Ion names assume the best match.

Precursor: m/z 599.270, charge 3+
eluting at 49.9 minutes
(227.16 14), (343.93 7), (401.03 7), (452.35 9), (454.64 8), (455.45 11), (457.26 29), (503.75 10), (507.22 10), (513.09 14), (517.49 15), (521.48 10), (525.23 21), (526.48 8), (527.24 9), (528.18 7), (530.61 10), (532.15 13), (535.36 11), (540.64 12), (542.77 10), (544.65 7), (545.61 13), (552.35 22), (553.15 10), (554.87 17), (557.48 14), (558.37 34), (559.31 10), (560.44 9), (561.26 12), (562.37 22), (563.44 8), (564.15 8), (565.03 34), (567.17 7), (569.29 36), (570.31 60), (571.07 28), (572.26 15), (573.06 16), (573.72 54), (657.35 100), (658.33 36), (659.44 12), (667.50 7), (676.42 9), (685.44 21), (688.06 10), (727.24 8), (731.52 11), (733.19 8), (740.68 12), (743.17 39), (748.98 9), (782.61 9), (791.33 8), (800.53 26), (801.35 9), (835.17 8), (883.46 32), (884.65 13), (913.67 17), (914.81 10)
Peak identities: 525.23 -> y4 | 685.44 -> y5 +C[Carbamidomethyl] | 800.53 -> y6 +D | 913.67 -> y7 +L | 457.26 -> y7^2 | 570.31 -> y9^2 +PE | 748.98 -> y12^2 +EEV | 558.37 -> b4 | 657.35 -> b5 +V | 883.46 -> b7 +PE | 667.50 -> y5-H2O | 559.31 -> b4 13C | 658.33 -> b5 13C | 801.35 -> y6 13C | 884.65 -> b7 13C | 914.81 -> y7 13C
Sequences that fit:
1) C[Pyro-carbamidomethyl]REEVPELDC[Carbamidomethyl]SKYK (favoured, 70%)
2) another sequence or form (outside chance, 30%)

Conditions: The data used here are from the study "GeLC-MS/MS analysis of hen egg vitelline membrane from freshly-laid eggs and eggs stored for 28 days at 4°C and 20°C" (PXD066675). The biological source of the sample is Gallus gallus. Sample conditions: strain: Lohmann Tradition laying hens; material: egg vitelline membrane; time: 28 days storage; treatment: storage at 20 °C. Protein digestion was performed with trypsin. What were the spectra measured on? LTQ Orbitrap Velos. The fragment scans are low resolution (about ±0.5 m/z).